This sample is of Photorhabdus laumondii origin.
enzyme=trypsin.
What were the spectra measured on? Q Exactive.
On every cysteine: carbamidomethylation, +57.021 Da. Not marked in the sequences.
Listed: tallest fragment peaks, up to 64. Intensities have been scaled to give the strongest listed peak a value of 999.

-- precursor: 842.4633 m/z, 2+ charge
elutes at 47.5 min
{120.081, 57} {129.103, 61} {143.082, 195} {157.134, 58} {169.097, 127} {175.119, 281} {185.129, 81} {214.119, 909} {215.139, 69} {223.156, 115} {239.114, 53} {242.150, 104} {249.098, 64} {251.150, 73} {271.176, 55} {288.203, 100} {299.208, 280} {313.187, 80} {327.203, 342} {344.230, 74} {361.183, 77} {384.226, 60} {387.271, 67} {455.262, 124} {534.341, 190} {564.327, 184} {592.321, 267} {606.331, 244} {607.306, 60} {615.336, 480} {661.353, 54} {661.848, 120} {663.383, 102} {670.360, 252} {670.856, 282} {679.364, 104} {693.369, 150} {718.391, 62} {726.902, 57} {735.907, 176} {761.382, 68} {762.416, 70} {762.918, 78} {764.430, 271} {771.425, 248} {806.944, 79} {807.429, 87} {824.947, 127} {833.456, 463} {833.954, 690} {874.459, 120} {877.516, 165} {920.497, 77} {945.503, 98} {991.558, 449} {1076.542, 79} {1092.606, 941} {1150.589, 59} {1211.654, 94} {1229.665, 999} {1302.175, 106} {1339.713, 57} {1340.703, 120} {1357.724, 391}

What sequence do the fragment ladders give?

From precursor m/z 842.4633 and charge 2+, the neutral mass comes to 1682.912 Da.

We read the y series from the C-terminus, starting from water plus a proton (19.018):
y1 175.119: +156.101 = R
y2 288.203: +113.084 = L/I
y3 387.271: +99.068 = V
y4 534.341: +147.070 = F
y5 663.383: +129.042 = E
y6 764.430: +101.047 = T
y7 877.516: +113.086 = L/I
y8 991.558: +114.042 = N
y9 1092.606: +101.048 = T
y10 1229.665: +137.059 = H
y11 1357.724: +128.059 = Q
Last y -> MH+ (whole peptide): 326.20 = unidentified residues

b ladder, read from the N-terminal end, beginning with a proton (1.007):
b2 143.082: +142.075 = a gap consistent with A + A
b3 214.119: +71.037 = A
b4 327.203: +113.084 = L/I
b5 455.262: +128.059 = Q
b6 592.321: +137.059 = H
b7 693.369: +101.048 = T
b9 920.497: +227.128 = a gap that could be A + R, or L/I + N, or Q + V
b11 1150.589: +230.092 = a gap that could be E + T, or M + V

Partial sequence: (142.075 Da)ALQHTNLTEFVLR. Each L may be isoleucine.

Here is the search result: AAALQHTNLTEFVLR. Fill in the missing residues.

AA weighs 142.074, for the gap of 142.075.
Whole peptide: calculated 1682.910 Da, measured 1682.912.

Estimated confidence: secure, 99%
Explained peaks: [(120.081, "imm. F"), (143.082, "b2"), (157.134, "int. AL-CO"), (175.119, "y1"), (185.129, "int. AL"), (214.119, "b3"), (215.139, "int. LT"), (239.114, "int. HT"), (242.150, "int. LQ"), (271.176, "y2-NH3"), (288.203, "y2"), (299.208, "a4"), (313.187, "int. ALQ"), (327.203, "b4"), (384.226, "int. AALQ"), (387.271, "y3"), (455.262, "b5"), (534.341, "y4"), (564.327, "a6"), (592.321, "b6"), (606.331, "y10-H2O 2+"), (615.336, "y10 2+"), (663.383, "y5"), (670.360, "y11-H2O 2+"), (670.856, "y11-NH3 2+"), (679.364, "y11 2+"), (693.369, "b7"), (726.902, "y12-H2O 2+"), (735.907, "y12 2+"), (762.416, "y13-H2O 2+"), (762.918, "y13-NH3 2+"), (764.430, "y6"), (771.425, "y13 2+"), (806.944, "y14 2+"), (833.456, "prec-H2O 2+"), (833.954, "prec-NH3 2+"), (877.516, "y7"), (920.497, "b9"), (991.558, "y8"), (1092.606, "y9"), (1150.589, "b11"), (1211.654, "y10-H2O"), (1229.665, "y10"), (1339.713, "y11-H2O"), (1340.703, "y11-NH3"), (1357.724, "y11")]
Likely interfering peptide: EILDHMAITLADGER [z=2] - y3 361.183, y7 761.382, y8 874.459, y9 945.503, y10 1076.542